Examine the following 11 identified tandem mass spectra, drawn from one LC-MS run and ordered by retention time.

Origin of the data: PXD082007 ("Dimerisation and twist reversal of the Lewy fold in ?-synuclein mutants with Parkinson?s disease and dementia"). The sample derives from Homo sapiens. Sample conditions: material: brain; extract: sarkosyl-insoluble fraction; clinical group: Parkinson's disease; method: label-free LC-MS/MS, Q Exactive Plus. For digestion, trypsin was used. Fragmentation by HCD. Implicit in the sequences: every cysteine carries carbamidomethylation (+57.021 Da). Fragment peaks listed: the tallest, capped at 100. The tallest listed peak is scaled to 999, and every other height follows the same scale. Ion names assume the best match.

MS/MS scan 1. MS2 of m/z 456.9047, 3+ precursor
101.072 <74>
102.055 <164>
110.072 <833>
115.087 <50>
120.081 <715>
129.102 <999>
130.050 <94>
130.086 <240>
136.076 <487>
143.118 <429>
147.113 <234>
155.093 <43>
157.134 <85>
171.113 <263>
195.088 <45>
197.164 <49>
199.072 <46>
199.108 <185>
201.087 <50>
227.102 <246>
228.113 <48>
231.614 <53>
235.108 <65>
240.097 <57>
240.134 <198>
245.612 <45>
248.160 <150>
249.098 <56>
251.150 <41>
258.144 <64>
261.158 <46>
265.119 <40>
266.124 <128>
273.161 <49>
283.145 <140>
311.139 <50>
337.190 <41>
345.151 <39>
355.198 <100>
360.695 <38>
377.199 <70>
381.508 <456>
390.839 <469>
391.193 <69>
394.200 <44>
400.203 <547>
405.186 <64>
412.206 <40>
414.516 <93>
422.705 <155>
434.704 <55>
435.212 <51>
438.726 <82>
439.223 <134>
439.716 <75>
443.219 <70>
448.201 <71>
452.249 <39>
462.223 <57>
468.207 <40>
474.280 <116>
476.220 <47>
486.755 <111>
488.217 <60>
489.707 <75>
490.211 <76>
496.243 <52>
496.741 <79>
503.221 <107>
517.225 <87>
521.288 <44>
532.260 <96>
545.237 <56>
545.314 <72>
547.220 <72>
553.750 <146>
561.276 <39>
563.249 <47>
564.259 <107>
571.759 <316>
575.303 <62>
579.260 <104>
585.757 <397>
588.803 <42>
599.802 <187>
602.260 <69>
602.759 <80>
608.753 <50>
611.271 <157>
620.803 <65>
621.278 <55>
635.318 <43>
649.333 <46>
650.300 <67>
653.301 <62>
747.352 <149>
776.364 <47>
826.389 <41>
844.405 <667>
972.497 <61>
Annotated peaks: y1 (147.113), y4 (521.288), y5 (649.333), y6 2+ (360.695), y9 2+ (564.259), y10 2+ (620.803), y1-H2O (129.102), y1-NH3 (130.086), y9-CH4SO 2+ (532.260), y10-CH4SO 2+ (588.803), b8-NH3 2+ (489.707), imm. Q (101.072), imm. E (102.055), imm. Y (136.076), b8-NH3 2+ isotope (490.211)
Likeliest peptide: KLYEDAQM[+15.9949]ARK
Confidence: good
Calculated mass: 1367.6867 Da
Observed mass: 1367.692 Da
Order taken from the database: Y3-D5, M8-R10

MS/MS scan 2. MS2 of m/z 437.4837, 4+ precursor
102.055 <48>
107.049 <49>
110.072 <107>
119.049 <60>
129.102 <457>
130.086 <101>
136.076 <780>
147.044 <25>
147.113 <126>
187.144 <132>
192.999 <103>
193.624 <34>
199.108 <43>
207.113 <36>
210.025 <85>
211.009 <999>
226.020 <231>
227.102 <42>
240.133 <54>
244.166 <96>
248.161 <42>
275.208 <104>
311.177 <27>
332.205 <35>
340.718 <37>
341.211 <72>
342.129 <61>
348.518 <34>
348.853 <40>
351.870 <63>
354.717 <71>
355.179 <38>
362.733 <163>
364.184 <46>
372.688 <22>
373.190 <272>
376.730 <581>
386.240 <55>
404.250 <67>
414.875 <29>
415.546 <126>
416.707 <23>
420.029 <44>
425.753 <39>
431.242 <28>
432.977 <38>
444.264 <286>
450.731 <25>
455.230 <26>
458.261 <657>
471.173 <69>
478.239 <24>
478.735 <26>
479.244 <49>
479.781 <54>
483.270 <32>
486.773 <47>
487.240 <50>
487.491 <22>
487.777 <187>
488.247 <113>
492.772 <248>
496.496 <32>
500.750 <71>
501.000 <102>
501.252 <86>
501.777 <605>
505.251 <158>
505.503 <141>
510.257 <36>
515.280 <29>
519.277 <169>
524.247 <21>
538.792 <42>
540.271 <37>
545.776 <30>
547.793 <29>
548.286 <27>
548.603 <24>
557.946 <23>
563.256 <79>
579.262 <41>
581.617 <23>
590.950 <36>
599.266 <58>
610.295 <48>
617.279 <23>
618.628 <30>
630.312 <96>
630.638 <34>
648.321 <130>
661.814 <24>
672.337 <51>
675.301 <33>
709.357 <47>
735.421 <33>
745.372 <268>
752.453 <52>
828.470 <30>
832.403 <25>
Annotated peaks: y1 (147.113), y2 (275.208), y3 (404.250), y4 (519.277), y5 (648.321), y6 (745.372), y6 2+ (373.190), y7 (832.403), y7 2+ (416.707), b6 2+ (341.211), b7 (752.453), b7 2+ (376.730), b8 2+ (458.261), b9 2+ (501.777), b12 2+ (672.337), y1-H2O (129.102), y1-NH3 (130.086), y3-H2O (386.240), y3-H2O 2+ (193.624), y5-H2O (630.312), y6-H2O 2+ (364.184), b6-H2O 2+ (332.205), b7-NH3 (735.421), b9-H2O 2+ (492.772), precursor-H2O 4+ (432.977), PE-CO internal (199.108), PE internal (227.102), PED internal (342.129), PEDE internal (471.173), PEDEK internal (599.266), imm. E (102.055), imm. Y (136.076)
Likeliest peptide: RPRAVTAYSPEDEKK
Confidence: firm
Calculated mass: 1745.9060 Da
From protein: Uncharacterized protein KIAA0513 (KIAA0513, O60268)
Residues: 271-285
Observed mass: 1745.906 Da
Order taken from the database: R1-T6

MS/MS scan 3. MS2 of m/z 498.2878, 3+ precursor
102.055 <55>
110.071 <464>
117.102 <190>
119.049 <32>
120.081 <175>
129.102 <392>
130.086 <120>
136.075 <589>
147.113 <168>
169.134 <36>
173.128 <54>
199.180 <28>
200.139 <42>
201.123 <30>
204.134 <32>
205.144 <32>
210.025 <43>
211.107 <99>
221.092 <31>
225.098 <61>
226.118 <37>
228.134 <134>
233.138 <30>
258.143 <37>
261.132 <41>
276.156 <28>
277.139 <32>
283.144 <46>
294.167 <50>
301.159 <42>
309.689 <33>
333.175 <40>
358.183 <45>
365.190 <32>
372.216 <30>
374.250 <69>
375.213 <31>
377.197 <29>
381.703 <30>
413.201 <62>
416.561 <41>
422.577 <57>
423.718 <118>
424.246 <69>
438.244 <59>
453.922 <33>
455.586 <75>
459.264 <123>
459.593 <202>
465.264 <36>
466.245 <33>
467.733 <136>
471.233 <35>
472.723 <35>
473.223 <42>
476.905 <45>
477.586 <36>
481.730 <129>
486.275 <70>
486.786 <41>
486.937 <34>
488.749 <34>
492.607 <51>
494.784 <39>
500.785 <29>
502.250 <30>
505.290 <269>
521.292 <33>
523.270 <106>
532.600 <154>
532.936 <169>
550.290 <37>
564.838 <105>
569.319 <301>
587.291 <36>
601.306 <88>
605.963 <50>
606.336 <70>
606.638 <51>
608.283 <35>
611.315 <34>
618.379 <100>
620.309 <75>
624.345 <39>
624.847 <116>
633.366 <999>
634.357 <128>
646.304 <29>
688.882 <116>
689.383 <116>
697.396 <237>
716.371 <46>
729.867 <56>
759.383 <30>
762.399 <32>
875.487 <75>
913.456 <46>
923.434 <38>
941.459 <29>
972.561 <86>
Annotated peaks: y1 (147.113), y3 (374.250), y4 (505.290), y5 (618.379), y5 2+ (309.689), y9 (972.561), y9 2+ (486.786), y10 2+ (564.838), y11 2+ (633.366), y11 3+ (422.577), y12 2+ (697.396), y12 3+ (465.264), b2 (228.134), b3 (365.190), b4 (521.292), b7 (762.399), b7 2+ (381.703), b8 (875.487), b8 2+ (438.244), b9 2+ (494.784), y1-H2O (129.102), y1-NH3 (130.086), y11-NH3 2+ (624.847), y12-NH3 2+ (688.882), b2-NH3 (211.107), b9-NH3 2+ (486.275), a2 (200.139), precursor-NH3 3+ (492.607), SGL internal (258.143), HR internal (294.167), imm. H (110.071), y12-NH3 2+ isotope (689.383)
Likeliest peptide: VQHRPSGLIMARK
Confidence: firm
Calculated mass: 1491.8456 Da
From protein: Dual specificity mitogen-activated protein kinase kinase 2 (MAP2K2, P36507)
Residues: 89-101
Observed mass: 1491.842 Da
Order taken from the database: P5-G7, A11-R12

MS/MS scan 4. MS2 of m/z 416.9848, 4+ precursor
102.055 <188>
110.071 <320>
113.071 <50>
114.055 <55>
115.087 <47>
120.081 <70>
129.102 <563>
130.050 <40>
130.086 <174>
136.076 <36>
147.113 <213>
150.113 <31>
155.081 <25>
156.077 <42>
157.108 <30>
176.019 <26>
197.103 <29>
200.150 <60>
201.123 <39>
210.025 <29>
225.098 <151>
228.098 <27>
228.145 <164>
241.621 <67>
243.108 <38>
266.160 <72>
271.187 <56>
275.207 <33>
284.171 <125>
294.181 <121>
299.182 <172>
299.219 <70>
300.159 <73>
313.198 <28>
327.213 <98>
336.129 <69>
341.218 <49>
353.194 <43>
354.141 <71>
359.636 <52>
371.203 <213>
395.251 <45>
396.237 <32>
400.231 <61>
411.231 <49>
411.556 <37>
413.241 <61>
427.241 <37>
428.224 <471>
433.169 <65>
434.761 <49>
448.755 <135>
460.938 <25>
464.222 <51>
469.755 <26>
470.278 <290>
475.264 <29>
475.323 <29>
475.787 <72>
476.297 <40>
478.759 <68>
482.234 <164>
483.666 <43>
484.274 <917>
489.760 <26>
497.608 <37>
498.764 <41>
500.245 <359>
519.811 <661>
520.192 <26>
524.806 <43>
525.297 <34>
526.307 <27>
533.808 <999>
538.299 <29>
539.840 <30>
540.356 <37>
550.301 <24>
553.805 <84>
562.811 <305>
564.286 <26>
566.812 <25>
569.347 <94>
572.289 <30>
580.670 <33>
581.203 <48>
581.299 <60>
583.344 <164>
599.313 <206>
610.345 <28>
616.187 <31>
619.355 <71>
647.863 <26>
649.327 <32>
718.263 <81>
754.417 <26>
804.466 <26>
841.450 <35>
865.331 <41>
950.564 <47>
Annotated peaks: y1 (147.113), y2 (284.171), y3 (371.203), y4 (500.245), y5 (599.313), y5 2+ (300.159), y11 2+ (562.811), y12 2+ (619.355), b2 (228.145), b3 (299.182), b4 (428.224), b8 2+ (413.241), b9 2+ (448.755), b10 2+ (484.274), b11 2+ (533.808), b12 2+ (583.344), b13 2+ (647.863), y1-H2O (129.102), y1-NH3 (130.086), y2-H2O (266.160), y3-H2O (353.194), y4-H2O (482.234), y4-H2O 2+ (241.621), y11-H2O 2+ (553.805), y12-H2O 2+ (610.345), b6-NH3 (581.299), b10-H2O 2+ (475.264), b11-H2O 2+ (524.806), b11-NH3 2+ (525.297), a2 (200.150), a3 (271.187), a4 (400.231), SH-CO internal (197.103), SH internal (225.098), ESH-H2O internal (336.129), AAVV internal (341.218), ESH internal (354.141), imm. E (102.055), imm. H (110.071)
Likeliest peptide: RAAELGARAAVVESHK
Confidence: firm
Calculated mass: 1663.9118 Da
From protein: Glutathione reductase, mitochondrial (GSR, P00390)
Residues: 82-97
Observed mass: 1663.910 Da
Order taken from the database: R1-A2, G6-R8

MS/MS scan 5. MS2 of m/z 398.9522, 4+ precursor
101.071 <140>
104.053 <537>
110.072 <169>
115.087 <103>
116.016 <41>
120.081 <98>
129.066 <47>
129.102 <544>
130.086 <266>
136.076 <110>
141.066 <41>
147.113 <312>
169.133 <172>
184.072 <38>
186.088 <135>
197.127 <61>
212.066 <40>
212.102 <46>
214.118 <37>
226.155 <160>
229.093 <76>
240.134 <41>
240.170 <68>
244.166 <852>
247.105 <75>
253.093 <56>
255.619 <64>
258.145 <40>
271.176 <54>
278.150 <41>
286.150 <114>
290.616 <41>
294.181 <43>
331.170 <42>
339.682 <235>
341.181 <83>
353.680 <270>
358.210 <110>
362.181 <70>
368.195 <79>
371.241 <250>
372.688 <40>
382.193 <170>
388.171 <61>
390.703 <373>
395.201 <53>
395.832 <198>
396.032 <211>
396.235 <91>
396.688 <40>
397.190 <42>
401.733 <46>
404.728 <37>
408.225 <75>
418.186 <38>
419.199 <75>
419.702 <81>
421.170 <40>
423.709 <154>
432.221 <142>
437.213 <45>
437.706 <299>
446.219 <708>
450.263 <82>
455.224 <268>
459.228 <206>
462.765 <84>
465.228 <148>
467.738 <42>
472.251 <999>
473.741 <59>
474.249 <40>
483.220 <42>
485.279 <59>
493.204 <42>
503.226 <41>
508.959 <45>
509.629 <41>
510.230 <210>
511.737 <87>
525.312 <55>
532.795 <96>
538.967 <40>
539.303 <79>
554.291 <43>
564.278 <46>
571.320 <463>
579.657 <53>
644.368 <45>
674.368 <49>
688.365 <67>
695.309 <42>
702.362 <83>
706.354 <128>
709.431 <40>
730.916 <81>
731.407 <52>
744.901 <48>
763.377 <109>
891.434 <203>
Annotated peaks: y1 (147.113), y2 (244.166), y3 (358.210), y4 (472.251), y5 (571.320), y6 (702.362), b2 (258.145), b3 (395.201), b4 (510.230), b4 2+ (255.619), b6 (706.354), b6 2+ (353.680), b7 (763.377), b7 2+ (382.193), b8 (891.434), b8 2+ (446.219), b9 2+ (511.737), y1-H2O (129.102), y1-NH3 (130.086), y2-H2O (226.155), y3-NH3 (341.181), y4-NH3 (455.224), y5-NH3 (554.291), b2-H2O (240.134), b4-NH3 (493.204), b4-NH3 2+ (247.105), b8-H2O 2+ (437.213), b8-NH3 2+ (437.706), b9-NH3 2+ (503.226), PV-CO internal (169.133), GQ internal (186.088), PV internal (197.127), NP internal (212.102), VN internal (214.118), NN internal (229.093), HD internal (253.093), imm. Q (101.071), imm. M (104.053), imm. H (110.072)
Likeliest peptide: KEHDPVGQMVNNPK
Confidence: firm
Calculated mass: 1591.7777 Da
From protein: Exportin-2 (CSE1L, P55060)
Residues: 912-925
Observed mass: 1591.780 Da
Order taken from the database: K1-E2, P5-V6

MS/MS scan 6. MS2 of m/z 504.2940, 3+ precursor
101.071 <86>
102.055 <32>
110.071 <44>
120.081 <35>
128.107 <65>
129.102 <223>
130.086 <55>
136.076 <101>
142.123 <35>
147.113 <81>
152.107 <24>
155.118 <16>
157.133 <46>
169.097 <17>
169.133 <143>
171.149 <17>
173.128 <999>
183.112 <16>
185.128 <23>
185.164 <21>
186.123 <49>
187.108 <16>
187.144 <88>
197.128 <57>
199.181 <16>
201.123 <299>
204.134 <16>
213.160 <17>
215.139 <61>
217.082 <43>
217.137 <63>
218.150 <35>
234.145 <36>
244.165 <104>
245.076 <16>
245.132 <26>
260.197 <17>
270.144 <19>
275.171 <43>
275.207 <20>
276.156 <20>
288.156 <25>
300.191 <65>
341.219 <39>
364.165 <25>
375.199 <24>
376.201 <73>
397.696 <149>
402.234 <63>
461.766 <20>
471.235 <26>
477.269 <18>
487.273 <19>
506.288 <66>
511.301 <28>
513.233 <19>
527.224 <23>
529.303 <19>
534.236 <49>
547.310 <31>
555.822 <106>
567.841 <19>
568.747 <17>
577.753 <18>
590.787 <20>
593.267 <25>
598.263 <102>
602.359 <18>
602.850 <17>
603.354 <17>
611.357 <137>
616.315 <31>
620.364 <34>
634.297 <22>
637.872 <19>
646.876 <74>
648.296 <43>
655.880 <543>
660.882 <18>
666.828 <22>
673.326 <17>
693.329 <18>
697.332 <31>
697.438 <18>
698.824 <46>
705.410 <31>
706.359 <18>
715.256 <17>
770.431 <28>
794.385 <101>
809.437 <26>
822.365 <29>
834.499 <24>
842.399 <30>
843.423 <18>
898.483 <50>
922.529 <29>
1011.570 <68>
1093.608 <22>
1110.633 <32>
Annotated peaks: y2 (218.150), y3 (275.171), y5 (477.269), y7 (770.431), y8 (898.483), y9 (1011.570), y9 2+ (506.288), y10 (1110.633), y10 2+ (555.822), y12 2+ (655.880), y13 2+ (705.410), b2 (201.123), b3 (288.156), y10-NH3 (1093.608), y10-NH3 2+ (547.310), y11-H2O 2+ (603.354), y12-H2O 2+ (646.876), b2-H2O (183.112), b3-H2O (270.144), a2 (173.128), VS-H2O internal (169.097), LV-CO internal (185.164), GK internal (186.123), VS internal (187.108), LV internal (213.160), VSL internal (300.191), VLQ internal (341.219), imm. Q (101.071), imm. H (110.071)
Likeliest peptide: TVSLVLQRHTTGKA
Confidence: firm
Calculated mass: 1509.8627 Da
From protein: Acyl-CoA-binding domain-containing protein 6 (ACBD6, Q9BR61)
Residues: 269-282
Observed mass: 1509.860 Da
Order taken from the database: R8-H9, K13-A14

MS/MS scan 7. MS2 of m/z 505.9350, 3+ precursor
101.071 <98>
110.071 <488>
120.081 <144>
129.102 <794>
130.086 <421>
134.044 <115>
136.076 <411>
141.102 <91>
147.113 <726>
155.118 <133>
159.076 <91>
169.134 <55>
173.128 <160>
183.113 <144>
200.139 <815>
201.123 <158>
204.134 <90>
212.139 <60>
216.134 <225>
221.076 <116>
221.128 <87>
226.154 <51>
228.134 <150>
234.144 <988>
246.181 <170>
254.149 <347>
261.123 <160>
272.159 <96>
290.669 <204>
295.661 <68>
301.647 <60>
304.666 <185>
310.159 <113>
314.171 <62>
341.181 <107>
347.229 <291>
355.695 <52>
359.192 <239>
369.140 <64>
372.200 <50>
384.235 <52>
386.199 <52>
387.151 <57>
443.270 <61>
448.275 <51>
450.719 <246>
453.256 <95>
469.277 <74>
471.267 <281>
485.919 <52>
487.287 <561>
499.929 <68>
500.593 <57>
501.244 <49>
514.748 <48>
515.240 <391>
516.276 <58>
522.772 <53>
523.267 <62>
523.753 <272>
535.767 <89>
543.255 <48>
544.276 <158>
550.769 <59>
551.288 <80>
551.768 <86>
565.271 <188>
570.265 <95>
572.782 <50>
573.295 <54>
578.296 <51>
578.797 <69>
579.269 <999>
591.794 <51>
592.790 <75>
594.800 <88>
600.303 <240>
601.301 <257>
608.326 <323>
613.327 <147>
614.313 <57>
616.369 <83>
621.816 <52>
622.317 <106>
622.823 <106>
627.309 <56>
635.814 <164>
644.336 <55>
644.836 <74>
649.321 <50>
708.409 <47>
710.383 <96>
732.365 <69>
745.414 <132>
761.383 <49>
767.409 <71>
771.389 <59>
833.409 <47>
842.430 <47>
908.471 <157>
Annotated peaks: y1 (147.113), y2 (246.181), y5 (616.369), y6 (745.414), y7 (908.471), y8 2+ (523.267), b3 (384.235), b4 (471.267), b5 (608.326), b5 2+ (304.666), b6 (771.389), b6 2+ (386.199), b7 2+ (450.719), b8 2+ (515.240), b9 2+ (579.269), b10 2+ (635.814), y1-H2O (129.102), y1-NH3 (130.086), b4-H2O (453.256), b5-H2O 2+ (295.661), b9-H2O 2+ (570.265), a4 (443.270), precursor-H2O 3+ (499.929), EEQ-H2O internal (369.140), EEQ internal (387.151), ISHY internal (501.244), imm. Q (101.071), imm. H (110.071), imm. Y (136.076)
Likeliest peptide: RNISHYEEQLVK
Confidence: firm
Calculated mass: 1514.7841 Da
From protein: cAMP-dependent protein kinase type II-alpha regulatory subunit (PRKAR2A, P13861)
Residues: 380-391
Observed mass: 1514.783 Da
Order taken from the database: R1-I3

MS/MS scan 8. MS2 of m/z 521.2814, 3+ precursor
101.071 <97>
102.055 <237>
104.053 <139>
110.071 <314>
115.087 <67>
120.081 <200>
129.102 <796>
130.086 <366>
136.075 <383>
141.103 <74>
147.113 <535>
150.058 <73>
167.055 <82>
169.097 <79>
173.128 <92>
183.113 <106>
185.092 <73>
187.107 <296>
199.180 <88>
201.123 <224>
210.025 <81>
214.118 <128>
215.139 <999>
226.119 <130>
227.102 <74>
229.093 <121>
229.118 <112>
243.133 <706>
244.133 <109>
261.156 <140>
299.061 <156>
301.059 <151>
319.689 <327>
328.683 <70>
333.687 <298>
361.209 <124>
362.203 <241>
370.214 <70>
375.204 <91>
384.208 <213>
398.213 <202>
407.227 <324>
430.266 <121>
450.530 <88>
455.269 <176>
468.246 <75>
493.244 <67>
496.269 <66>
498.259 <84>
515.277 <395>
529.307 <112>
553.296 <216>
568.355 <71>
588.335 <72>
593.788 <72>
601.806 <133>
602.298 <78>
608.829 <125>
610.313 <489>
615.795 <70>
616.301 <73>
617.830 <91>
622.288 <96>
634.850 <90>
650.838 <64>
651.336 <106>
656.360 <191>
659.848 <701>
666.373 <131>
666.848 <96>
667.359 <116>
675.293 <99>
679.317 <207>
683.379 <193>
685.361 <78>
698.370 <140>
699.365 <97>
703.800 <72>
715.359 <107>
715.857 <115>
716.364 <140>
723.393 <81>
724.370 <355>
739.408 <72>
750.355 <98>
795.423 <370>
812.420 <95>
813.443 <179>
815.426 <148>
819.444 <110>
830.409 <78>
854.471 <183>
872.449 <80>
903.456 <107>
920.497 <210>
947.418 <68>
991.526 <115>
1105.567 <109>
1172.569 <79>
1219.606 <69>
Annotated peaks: y1 (147.113), y2 (261.156), y3 (362.203), y4 (493.244), y7 (819.444), y8 (920.497), y9 (991.526), y9 2+ (496.269), y10 (1105.567), y10 2+ (553.296), y11 (1219.606), y11 2+ (610.313), y12 2+ (659.848), y13 2+ (724.370), b2 (243.133), b12 2+ (650.838), y1-H2O (129.102), y1-NH3 (130.086), y2-NH3 (244.133), y11-NH3 2+ (601.806), y12-NH3 2+ (651.336), y13-H2O 2+ (715.359), y13-NH3 2+ (715.857), a2 (215.139), imm. E (102.055), imm. M (104.053), y13-NH3 2+ isotope (716.364)
Likeliest peptide: IEVNNATARVMTNK isolated at M+1
Confidence: good
Calculated mass: 1559.8090 Da
Observed mass: 1560.822 Da (M+1 peak)
Order taken from the database: A8-V10

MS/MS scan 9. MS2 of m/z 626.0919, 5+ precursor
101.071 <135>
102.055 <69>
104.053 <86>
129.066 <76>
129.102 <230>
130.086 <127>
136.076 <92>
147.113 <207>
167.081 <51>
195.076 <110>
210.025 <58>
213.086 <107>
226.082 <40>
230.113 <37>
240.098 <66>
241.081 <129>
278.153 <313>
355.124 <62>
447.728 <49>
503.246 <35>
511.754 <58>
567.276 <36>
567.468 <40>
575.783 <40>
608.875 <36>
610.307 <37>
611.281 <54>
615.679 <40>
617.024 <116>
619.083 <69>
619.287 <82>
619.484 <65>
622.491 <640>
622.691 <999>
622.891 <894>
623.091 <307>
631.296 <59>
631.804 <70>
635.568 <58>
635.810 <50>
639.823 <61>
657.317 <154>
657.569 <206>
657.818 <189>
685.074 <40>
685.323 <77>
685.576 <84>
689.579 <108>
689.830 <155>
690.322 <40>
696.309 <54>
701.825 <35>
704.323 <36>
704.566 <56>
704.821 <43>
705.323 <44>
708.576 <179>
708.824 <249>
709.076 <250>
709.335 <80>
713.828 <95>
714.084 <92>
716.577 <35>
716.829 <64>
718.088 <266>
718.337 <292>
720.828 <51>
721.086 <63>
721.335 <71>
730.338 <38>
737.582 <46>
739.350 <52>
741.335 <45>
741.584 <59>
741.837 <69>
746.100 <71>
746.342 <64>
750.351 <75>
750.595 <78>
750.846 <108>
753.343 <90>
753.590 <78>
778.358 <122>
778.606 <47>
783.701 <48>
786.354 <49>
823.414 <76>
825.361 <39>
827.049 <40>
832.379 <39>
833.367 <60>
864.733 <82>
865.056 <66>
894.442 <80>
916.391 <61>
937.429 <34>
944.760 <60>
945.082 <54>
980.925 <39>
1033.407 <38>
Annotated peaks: y1 (147.113), y2 (278.153), y6 (823.414), y7 (894.442), y7 2+ (447.728), y8 2+ (511.754), y9 2+ (575.783), y10 2+ (639.823), b12 2+ (730.338), y1-H2O (129.102), y1-NH3 (130.086), y8-NH3 2+ (503.246), y9-NH3 2+ (567.276), y10-NH3 2+ (631.296), y13-H2O 2+ (825.361), b2-H2O (240.098), b2-NH3 (241.081), b3-NH3 (355.124), b12-H2O 2+ (721.335), b13-NH3 2+ (786.354), b15-NH3 2+ (916.391), a1 (101.071), a2 (230.113), precursor-H2O 5+ (622.491), precursor-NH3 5+ (622.691), imm. E (102.055), imm. M (104.053), imm. Y (136.076), precursor-NH3 5+ isotope (622.891), precursor-NH3 5+ 2nd isotope (623.091), y10-NH3 2+ isotope (631.804)
Likeliest peptide: QENESGYERRPLEMEQQQAYRPEMK
Confidence: good
Calculated mass: 3125.4295 Da
From protein: Heterogeneous nuclear ribonucleoprotein U-like protein 1 (HNRNPUL1, Q9BUJ2)
Residues: 118-142
Observed mass: 3125.423 Da
Order taken from the database: Q1-L12, E13-E15, Y20-E23

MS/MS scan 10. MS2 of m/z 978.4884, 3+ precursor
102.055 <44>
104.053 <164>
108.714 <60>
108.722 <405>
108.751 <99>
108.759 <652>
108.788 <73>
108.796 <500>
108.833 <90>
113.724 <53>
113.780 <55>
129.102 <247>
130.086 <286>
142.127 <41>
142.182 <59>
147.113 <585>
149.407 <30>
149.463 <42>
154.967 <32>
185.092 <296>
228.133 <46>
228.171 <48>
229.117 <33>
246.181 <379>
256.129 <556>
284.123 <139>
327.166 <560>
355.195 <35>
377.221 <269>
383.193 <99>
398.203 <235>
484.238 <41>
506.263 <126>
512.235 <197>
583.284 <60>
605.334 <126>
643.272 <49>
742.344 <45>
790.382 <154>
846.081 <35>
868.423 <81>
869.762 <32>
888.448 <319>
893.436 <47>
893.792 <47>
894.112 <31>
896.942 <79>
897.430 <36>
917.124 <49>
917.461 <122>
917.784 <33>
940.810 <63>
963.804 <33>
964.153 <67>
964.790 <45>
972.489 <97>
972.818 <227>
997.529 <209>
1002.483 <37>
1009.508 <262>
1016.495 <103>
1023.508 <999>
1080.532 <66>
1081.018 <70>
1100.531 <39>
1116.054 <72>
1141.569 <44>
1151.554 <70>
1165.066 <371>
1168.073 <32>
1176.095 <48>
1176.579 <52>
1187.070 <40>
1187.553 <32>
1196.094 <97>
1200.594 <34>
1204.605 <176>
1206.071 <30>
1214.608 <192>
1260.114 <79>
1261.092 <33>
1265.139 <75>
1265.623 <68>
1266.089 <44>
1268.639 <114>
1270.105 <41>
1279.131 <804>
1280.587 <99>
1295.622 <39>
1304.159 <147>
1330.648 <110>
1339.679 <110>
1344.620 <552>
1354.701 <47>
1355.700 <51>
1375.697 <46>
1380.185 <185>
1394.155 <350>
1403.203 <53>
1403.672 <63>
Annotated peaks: y1 (147.113), y2 (246.181), y3 (377.221), y4 (506.263), y5 (605.334), y8 (888.448), y14 (1354.701), y19 2+ (997.529), y24 2+ (1176.095), y25 2+ (1204.605), y26 2+ (1268.639), y27 2+ (1304.159), y28 2+ (1339.679), y29 3+ (917.124), y30 3+ (940.810), b2 (185.092), b3 (256.129), b4 (327.166), b5 (398.203), b7 (583.284), b17 2+ (790.382), b19 2+ (868.423), b20 2+ (896.942), b23 2+ (1023.508), b25 2+ (1100.531), b26 2+ (1165.066), b27 2+ (1214.608), b28 2+ (1279.131), y1-H2O (129.102), y1-NH3 (130.086), y2-H2O (228.171), y25-NH3 2+ (1196.094), y26-NH3 2+ (1260.114), y27-NH3 2+ (1295.622), y28-H2O 2+ (1330.648), b27-NH3 2+ (1206.071), b28-H2O 2+ (1270.105), a3 (228.133), precursor-H2O 3+ (972.489), precursor-NH3 3+ (972.818), EV internal (229.117), GEP internal (284.123), VPGE internal (383.193), PGEVE internal (512.235), PGEVEM internal (643.272), imm. E (102.055), imm. M (104.053), y29 3+ isotope (917.461), y14 isotope (1355.700)
Likeliest peptide: [+42.0106]-AAAAAQGGGGGEPRRTEGVGPGVPGEVEMVK
Confidence: firm
Calculated mass: 2932.4461 Da
From protein: Mitogen-activated protein kinase 3 (MAPK3, P27361)
Residues: 2-32
Observed mass: 2932.443 Da
Order taken from the database: G8-E12, P13-E17, G18-V19, P21-V23, P24-G25

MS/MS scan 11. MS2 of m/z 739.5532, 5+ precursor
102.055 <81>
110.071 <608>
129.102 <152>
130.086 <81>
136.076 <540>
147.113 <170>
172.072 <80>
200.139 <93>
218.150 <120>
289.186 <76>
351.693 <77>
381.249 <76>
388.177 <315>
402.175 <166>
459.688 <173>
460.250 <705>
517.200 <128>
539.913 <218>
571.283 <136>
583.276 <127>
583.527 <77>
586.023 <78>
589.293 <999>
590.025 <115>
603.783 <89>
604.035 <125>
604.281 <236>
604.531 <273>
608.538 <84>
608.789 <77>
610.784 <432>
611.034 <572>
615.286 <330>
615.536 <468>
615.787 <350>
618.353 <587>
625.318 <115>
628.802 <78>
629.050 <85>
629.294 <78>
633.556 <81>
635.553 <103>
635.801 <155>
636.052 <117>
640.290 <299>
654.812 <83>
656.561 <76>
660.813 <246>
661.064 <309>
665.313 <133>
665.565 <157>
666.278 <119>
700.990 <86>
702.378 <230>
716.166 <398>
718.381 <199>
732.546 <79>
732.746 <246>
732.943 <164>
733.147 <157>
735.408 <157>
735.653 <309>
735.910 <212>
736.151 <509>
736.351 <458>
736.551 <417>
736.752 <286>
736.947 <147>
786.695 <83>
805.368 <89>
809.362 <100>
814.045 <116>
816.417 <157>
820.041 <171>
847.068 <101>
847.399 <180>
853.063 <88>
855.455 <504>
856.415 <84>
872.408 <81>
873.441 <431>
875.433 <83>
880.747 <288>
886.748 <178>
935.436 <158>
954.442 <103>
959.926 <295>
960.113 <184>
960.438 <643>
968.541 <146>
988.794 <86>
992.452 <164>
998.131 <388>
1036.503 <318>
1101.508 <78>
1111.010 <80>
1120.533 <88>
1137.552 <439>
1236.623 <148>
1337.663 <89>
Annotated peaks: y1 (147.113), y2 (218.150), y3 (289.186), y5 (460.250), y6 (589.293), y7 (702.378), y7 2+ (351.693), y8 (816.417), y9 (873.441), y10 (1036.503), y11 (1137.552), y12 (1236.623), y13 (1337.663), b6 (666.278), b7 2+ (402.175), b8 2+ (459.688), b9 2+ (517.200), b14 2+ (809.362), b14 3+ (539.913), b17 2+ (959.926), b17 3+ (640.290), b22 3+ (820.041), b23 3+ (853.063), b24 3+ (886.748), b26 3+ (960.113), b27 3+ (998.131), y1-H2O (129.102), y1-NH3 (130.086), y2-H2O (200.139), y6-H2O (571.283), y9-NH3 (856.415), y11-NH3 (1120.533), b20-H2O 2+ (1101.508), precursor-NH3 5+ (736.151), GN internal (172.072), imm. E (102.055), imm. H (110.071), imm. Y (136.076), precursor-NH3 5+ isotope (736.351), precursor-NH3 5+ 2nd isotope (736.551), precursor-NH3 5+ 3rd isotope (736.752)
Likeliest peptide: SDRYSGHDDLIRSDVSDISTHTVTYGNIEGNAAK
Confidence: firm
Calculated mass: 3692.7303 Da
From protein: Glutamate receptor ionotropic, NMDA 2B (GRIN2B, Q13224)
Residues: 1046-1079
Observed mass: 3692.730 Da
Order taken from the database: S1-G6, L10-D14, V15-D17, I18-H21, G30-N31